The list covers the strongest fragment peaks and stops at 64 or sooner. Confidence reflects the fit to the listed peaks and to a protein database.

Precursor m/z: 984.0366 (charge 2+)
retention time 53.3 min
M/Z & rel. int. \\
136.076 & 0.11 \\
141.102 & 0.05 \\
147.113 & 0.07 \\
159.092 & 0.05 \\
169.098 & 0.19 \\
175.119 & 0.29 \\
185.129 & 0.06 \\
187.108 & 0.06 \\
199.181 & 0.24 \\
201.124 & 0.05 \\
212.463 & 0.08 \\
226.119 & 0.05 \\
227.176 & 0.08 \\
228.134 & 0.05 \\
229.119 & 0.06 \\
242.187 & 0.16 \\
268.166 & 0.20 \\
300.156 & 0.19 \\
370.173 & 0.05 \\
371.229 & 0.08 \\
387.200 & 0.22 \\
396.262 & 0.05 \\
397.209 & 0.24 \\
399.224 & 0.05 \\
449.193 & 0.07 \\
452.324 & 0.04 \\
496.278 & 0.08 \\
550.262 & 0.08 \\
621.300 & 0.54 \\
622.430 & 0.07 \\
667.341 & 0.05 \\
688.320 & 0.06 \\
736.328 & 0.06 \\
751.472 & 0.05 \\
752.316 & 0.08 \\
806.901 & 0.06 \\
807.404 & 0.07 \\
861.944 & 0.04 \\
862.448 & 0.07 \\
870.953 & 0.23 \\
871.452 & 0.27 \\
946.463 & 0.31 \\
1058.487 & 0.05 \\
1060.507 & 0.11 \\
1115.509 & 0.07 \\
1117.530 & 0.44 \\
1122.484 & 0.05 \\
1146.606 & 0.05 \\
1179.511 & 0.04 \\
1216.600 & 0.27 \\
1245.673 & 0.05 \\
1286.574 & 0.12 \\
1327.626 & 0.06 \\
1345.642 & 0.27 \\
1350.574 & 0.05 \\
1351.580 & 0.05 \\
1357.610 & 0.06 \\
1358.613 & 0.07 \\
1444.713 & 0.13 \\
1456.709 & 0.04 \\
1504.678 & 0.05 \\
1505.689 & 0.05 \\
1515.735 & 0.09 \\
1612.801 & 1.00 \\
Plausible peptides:
1. LLKPAVEVGNPLDAYPDR: 99%
Mods: none; Elemental formula: C89H143N23O27; Explained intensity: 81%; Bond coverage: 14 of 17; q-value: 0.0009; Precursor neutral mass: 1966.059 Da; Residues the ladder does not order: P11-L12, P16-D17
Identified fragments:
136.076 imm(Y)
141.102 internal PA-CO
169.098 internal PA
175.119 y1
199.181 a2
201.124 internal VE-CO
227.176 b2
229.119 internal VE
242.187 internal LK
268.166 internal PAV
300.156 internal AVE
370.173 y3-NH3
387.200 y3
396.262 internal KPAV
397.209 internal PAVE
399.224 internal AVEV
452.324 b4
496.278 internal PAVEV
550.262 y4
621.300 y5
622.430 b6
736.328 y6
751.472 b7
806.901 y15++
807.404 y15++ isotope
861.944 y16-H2O++
862.448 y16-H2O++ isotope
870.953 y16++
871.452 y16++ isotope
946.463 y8
1060.507 y9
1117.530 y10
1216.600 y11
1327.626 y12-H2O
1345.642 y12
1444.713 y13
1515.735 y14
1612.801 y15

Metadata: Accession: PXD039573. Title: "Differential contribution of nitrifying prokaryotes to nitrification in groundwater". Conditions of this sample: material: groundwater filter biomass (0.2 µm); setting: karstic carbonate rock aquifer groundwater; extract: phenol-chloroform protein extract, in-gel tryptic digest. Proteins were cut into peptides with trypsin. For these measurements the instrument was Q Exactive HF and fragmentation was done by HCD.